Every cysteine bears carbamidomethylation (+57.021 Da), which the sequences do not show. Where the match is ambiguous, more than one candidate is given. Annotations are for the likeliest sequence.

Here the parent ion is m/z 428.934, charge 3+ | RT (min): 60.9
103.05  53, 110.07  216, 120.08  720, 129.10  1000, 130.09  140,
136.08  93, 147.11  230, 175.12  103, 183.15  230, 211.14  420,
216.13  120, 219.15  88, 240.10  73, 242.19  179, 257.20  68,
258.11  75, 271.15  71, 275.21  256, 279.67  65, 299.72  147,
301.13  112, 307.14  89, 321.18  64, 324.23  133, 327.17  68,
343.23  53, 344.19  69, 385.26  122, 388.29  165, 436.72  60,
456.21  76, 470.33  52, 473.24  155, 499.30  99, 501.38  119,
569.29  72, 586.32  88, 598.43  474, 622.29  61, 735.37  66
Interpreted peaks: 147.11 y1, 275.21 y2, 388.29 y3, 501.38 y4, 598.43 y5, 299.72 y5^2, 216.13 b2, 473.24 b4, 586.32 b5, 344.19 b6^2, 129.10 y1-18, 130.09 y1-17, 257.20 y2-18, 327.17 b3-18, 456.21 b4-17, 569.29 b5-17, 324.23 PLI internal
Call: SKEQLTPLIKK (0.99)
Chemical formula: C58H105N15O17 | Explained intensity: 52% | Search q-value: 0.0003 | Protein's organism: Homo sapiens | Order taken from the database: S1-K2, E3-Q4

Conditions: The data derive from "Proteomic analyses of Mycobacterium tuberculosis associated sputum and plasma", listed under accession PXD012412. Species in the dataset: Mycobacterium tuberculosis and Homo sapiens. Digestion was done with trypsin. Setup: Q Exactive, HCD.